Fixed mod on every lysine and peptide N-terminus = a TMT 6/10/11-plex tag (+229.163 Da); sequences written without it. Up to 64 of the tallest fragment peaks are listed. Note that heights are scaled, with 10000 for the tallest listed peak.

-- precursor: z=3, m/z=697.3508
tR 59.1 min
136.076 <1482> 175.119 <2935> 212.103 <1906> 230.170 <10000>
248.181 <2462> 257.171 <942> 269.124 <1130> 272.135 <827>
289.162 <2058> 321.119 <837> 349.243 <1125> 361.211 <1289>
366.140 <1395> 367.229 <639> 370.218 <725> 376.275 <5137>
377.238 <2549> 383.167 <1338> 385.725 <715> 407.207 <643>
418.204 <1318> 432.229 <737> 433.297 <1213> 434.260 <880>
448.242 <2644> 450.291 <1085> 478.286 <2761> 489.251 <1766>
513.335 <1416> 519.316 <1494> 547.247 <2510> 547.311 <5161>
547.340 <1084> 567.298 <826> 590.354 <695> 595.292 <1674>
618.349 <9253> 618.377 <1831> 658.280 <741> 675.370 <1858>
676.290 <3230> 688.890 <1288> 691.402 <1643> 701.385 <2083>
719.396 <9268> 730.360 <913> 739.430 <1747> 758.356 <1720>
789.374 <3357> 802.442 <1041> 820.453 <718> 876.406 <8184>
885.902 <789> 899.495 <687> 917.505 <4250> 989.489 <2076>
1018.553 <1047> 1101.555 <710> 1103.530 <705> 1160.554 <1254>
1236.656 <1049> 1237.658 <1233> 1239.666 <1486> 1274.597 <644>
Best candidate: MSVATPNGNLSLEEENR, 0.99
Elemental formula: C83[13C]4H145N24[15N]O32S | Calculated mass: 2089.0313 Da | Backbone bonds with an ion: 16 of 16 | Organism: Drosophila melanogaster | Observed mass: 2089.031 Da | Stretches of unproven order: none
Fragment annotation:
136.076 <1482>[?] 175.119 <2935>[y(1)+] 212.103 <1906>[PN internal] 230.170 <10000>[whole tag]
248.181 <2462>[?] 257.171 <942>[?] 269.124 <1130>[PNG internal] 272.135 <827>[y(2)-NH3+]
289.162 <2058>[y(2)+] 321.119 <837>[?] 349.243 <1125>[?] 361.211 <1289>[b(1)+]
366.140 <1395>[?] 367.229 <639>[?] 370.218 <725>[?] 376.275 <5137>[?]
377.238 <2549>[?] 383.167 <1338>[PNGN internal] 385.725 <715>[?] 407.207 <643>[?]
418.204 <1318>[y(3)+] 432.229 <737>[?] 433.297 <1213>[?] 434.260 <880>[?]
448.242 <2644>[b(2)+] 450.291 <1085>[?] 478.286 <2761>[?] 489.251 <1766>[?]
513.335 <1416>[?] 519.316 <1494>[a(3)+] 547.247 <2510>[y(4)+] 547.311 <5161>[b(3)+]
547.340 <1084>[?] 567.298 <826>[?] 590.354 <695>[a(4)+] 595.292 <1674>[?]
618.349 <9253>[b(4)+] 618.377 <1831>[?] 658.280 <741>[y(5)-H2O+] 675.370 <1858>[?]
676.290 <3230>[y(5)+] 688.890 <1288>[?] 691.402 <1643>[a(5)+] 701.385 <2083>[b(5)-H2O+]
719.396 <9268>[b(5)+] 730.360 <913>[?] 739.430 <1747>[?] 758.356 <1720>[?]
789.374 <3357>[y(6)+] 802.442 <1041>[?] 820.453 <718>[?] 876.406 <8184>[y(7)+]
885.902 <789>[?] 899.495 <687>[?] 917.505 <4250>[?] 989.489 <2076>[y(8)+]
1018.553 <1047>[?] 1101.555 <710>[b(9)+] 1103.530 <705>[y(9)+] 1160.554 <1254>[y(10)+]
1236.656 <1049>[?] 1237.658 <1233>[?] 1239.666 <1486>[?] 1274.597 <644>[y(11)+]

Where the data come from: Sampled organism(s): Drosophila melanogaster. Recorded for this sample: run type: fraction series; strain: w1118; material: thorax (skeletal muscle), male; mixed conditions: age 1 week and 8 weeks; fraction: 14. Peptides were generated by digestion with trypsin. Spectra were recorded on Orbitrap Fusion using HCD fragmentation.